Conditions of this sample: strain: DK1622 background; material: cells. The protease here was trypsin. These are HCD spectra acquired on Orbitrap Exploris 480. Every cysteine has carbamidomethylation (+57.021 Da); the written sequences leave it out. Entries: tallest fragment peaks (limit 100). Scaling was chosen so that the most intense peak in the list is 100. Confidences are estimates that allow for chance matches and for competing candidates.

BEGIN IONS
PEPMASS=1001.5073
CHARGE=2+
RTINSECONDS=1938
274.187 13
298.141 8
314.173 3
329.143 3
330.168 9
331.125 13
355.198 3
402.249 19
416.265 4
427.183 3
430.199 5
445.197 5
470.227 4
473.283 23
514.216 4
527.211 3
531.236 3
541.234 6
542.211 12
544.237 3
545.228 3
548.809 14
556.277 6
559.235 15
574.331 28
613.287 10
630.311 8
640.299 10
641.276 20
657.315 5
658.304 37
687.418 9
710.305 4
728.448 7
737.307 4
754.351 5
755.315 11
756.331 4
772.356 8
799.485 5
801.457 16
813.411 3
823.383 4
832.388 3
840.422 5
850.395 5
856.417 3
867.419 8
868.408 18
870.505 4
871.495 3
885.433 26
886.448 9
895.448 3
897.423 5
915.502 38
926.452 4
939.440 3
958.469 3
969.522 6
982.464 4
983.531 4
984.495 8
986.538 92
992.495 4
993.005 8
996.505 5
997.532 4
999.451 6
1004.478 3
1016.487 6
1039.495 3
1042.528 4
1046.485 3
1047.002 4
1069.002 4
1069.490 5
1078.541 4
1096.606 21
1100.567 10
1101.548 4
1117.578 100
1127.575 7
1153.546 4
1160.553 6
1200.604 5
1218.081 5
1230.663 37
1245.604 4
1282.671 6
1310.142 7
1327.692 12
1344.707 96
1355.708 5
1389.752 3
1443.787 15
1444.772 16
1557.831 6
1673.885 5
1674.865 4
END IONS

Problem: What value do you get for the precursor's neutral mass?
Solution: The m/z less the proton mass (1.00728), all multiplied by 2, is 2001.000 Da.

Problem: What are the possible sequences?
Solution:
1) DLTDNVNLMANNLTAQVR: confident

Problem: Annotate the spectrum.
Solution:
m/z 274.187: y2
m/z 402.249: y3
m/z 473.283: y4
m/z 574.331: y5
m/z 687.418: y6
m/z 801.457: y7
m/z 915.502: y8
m/z 986.538: y9
m/z 1117.578: y10
m/z 1230.663: y11
m/z 1344.707: y12
m/z 1443.787: y13
m/z 1557.831: y14
m/z 330.168: b3
m/z 445.197: b4
m/z 559.235: b5
m/z 658.304: b6
m/z 772.356: b7
m/z 885.433: b8
m/z 1016.487: b9
m/z 969.522: y9-NH3
m/z 1100.567: y10-NH3
m/z 1327.692: y12-NH3
m/z 427.183: b4-H2O
m/z 541.234: b5-H2O
m/z 542.211: b5-NH3
m/z 640.299: b6-H2O
m/z 641.276: b6-NH3
m/z 754.351: b7-H2O
m/z 755.315: b7-NH3
m/z 867.419: b8-H2O
m/z 868.408: b8-NH3
m/z 999.451: b9-NH3
m/z 1069.490: b10-H2O
m/z 630.311: a6
m/z 992.495: p-H2O²⁺
m/z 993.005: p-NH3²⁺
m/z 329.143: int(DNV)
m/z 331.125: int(TDN)

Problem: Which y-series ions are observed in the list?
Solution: y2, y3, y4, y5, y6, y7, y8, y9, y10, y11, y12, y13 and y14.

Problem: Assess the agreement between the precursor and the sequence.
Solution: The theoretical m/z is 1001.5047, which gives an error of +2.6 ppm.